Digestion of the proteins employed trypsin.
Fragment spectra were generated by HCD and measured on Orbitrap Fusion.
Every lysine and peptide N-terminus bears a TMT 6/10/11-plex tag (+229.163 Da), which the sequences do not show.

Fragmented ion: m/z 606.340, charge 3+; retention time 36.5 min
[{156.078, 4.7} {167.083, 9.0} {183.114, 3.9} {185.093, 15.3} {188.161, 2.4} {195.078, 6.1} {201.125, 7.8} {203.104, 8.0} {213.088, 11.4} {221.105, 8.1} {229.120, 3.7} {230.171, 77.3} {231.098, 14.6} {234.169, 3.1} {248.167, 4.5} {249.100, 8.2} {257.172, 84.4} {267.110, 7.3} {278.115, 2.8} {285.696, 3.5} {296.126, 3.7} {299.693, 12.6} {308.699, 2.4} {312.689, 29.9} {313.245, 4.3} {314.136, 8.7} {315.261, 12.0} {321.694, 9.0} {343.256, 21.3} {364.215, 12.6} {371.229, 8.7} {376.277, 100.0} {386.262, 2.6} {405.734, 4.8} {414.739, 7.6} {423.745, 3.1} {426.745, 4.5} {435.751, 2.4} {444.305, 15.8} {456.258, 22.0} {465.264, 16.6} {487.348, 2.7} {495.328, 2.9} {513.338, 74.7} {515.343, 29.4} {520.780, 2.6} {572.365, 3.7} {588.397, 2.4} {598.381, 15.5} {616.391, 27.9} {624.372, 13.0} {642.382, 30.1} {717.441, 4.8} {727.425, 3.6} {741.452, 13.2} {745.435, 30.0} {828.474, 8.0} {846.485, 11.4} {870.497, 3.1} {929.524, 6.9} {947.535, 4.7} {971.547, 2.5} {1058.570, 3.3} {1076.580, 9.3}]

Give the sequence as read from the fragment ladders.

Taking the precursor at m/z 606.340 with its charge of 3+, we get a neutral mass of 1815.998 Da.

y ladder, read from the C-terminal end, beginning with water plus a proton (19.018):
y1 376.277: +357.259 = K(+229.16)
y2 513.338: +137.061 = H
y3 642.382: +129.044 = E
y4 741.452: +99.070 = V
y5 870.497: +129.045 = E
y6 971.547: +101.050 = T
Step from the final y ion to the whole peptide (MH+): 845.46 = an unread stretch

Stepping through the b ions from the N-terminus, beginning from a proton (1.007):
b1 343.256: +342.249 = L/I with the terminal +229.16
b2 444.305: +101.049 = T
b3 515.343: +71.038 = A
b4 616.391: +101.048 = T
b5 745.435: +129.044 = E
b6 846.485: +101.050 = T
b7 947.535: +101.050 = T
b8 1076.580: +129.045 = E

The peptide ITATETTEVEHK is the match, with a theoretical mass of 1815.998 Da. The masses do not tell L from I, so that choice is not read from the ladders.

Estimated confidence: 99%
Marked peaks:
185.093  TT-18 internal
201.125  EV-28 internal
203.104  TT internal
213.088  TE-18 internal
229.120  EV internal
230.171  cleaved tag
231.098  TE internal
249.100  EH-18 internal
257.172  y2^2
267.110  EH internal
312.689  y3-18^2
315.261  a1
321.694  y3^2
343.256  b1
371.229  y4^2
376.277  y1
426.745  y5-18^2
435.751  y5^2
444.305  b2
487.348  a3
495.328  y2-18
513.338  y2
515.343  b3
588.397  a4
598.381  b4-18
616.391  b4
624.372  y3-18
642.382  y3
717.441  a5
727.425  b5-18
741.452  y4
745.435  b5
828.474  b6-18
846.485  b6
870.497  y5
929.524  b7-18
947.535  b7
971.547  y6
1058.570  b8-18
1076.580  b8